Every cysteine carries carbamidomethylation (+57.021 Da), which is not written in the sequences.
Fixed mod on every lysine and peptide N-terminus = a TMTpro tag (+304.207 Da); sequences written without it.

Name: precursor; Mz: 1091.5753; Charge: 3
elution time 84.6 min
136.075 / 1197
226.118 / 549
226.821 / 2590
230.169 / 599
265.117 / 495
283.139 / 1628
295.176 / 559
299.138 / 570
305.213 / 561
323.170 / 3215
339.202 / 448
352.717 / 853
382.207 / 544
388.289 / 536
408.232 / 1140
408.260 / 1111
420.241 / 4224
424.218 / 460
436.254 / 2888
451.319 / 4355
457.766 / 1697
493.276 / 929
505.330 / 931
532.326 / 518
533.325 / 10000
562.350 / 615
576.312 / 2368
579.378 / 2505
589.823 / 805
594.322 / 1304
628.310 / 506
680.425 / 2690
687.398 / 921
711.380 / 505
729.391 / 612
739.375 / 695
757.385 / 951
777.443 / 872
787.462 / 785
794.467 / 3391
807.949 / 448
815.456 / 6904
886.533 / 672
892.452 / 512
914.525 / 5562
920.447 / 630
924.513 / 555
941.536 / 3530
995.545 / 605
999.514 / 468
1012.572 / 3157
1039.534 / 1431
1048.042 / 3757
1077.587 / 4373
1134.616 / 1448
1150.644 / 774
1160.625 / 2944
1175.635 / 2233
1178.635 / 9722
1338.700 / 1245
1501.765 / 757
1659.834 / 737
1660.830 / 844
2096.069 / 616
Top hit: DIPGQVYTPPQLGTYYYAFNTQK (firm)
Monoisotopic mass: 3271.7051 Da
Share of listed intensity explained: 83%
Backbone bonds with an ion: 18 of 22
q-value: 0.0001
Peak labels:
- 533.325: b2
- 1178.635: b8
- 815.456: b5
- 914.525: b6
- 1077.587: b7
- 451.319: y1
- 420.241: b1
- 1048.042: y15++
- 941.536: y5
- 794.467: y4
- 323.170: int(PPQ)
- 1012.572: y6
- 1160.625: b8-H2O
- 436.254: int(PPQL)
- 680.425: y3
- 579.378: y2
- 1175.635: y7
- 283.139: int(PGQ)
- 1039.534: y15-NH3++
- 594.322: int(PPQLGT)
- 1338.700: y8
- 136.075: immonium Y
- 505.330: a2
- 493.276: int(PPQLG)
- 687.398: b4
- 777.443: y4-NH3
- 1660.830: y11 isotope
- 787.462: a5
- 1150.644: a8
- 1501.765: y9
- 1659.834: y11
- 886.533: a6
- 562.350: y2-NH3
- 995.545: y6-NH3
- 305.213: tag ion
- 924.513: y5-NH3
- 226.118: int(PQ)
- 382.207: int(PGQV)
- 265.117: int(YT)
- 999.514: y14++
- 424.218: int(TPPQ)
- 339.202: int(PQL)

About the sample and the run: Proteins were proteolysed with trypsin. These spectra were measured on Orbitrap Fusion Lumos.